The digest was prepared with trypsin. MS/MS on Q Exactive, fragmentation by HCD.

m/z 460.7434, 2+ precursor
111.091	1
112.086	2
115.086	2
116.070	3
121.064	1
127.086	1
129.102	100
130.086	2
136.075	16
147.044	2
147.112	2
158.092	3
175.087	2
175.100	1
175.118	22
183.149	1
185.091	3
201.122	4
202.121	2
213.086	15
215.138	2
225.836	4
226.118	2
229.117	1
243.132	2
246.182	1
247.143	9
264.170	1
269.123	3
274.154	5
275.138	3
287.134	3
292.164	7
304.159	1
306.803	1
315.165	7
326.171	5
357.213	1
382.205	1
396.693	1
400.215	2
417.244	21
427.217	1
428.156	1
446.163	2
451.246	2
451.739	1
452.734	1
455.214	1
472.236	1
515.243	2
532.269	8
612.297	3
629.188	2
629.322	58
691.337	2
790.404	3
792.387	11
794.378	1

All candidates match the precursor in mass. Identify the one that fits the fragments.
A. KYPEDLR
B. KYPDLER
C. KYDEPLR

Answer: B, KYPDLER. Matches among the b and y ions: 7 for A, 9 for B and 6 for C.

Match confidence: very strong, 99%
Peak assignments: 629.322 = y5, 175.118 = y1, 417.244 = y3, 136.075 = imm. Y, 213.086 = int(PD), 792.387 = y6, 532.269 = y4, 315.165 = y5 2+, 292.164 = b2, 274.154 = b2-H2O, 326.171 = int(PDL), 201.122 = int(DL-CO), 185.091 = int(PD-CO), 612.297 = y5-NH3, 158.092 = y1-NH3, 287.134 = y2-NH3, 275.138 = b2-NH3, 112.086 = imm. R-NH3, 215.138 = int(LE-CO), 243.132 = int(LE), 515.243 = y4-NH3, 400.215 = y3-NH3, 304.159 = y2, 264.170 = a2, 455.214 = int(PDLE), 229.117 = int(DL), 451.739 = parent-H2O 2+, 396.693 = y6 2+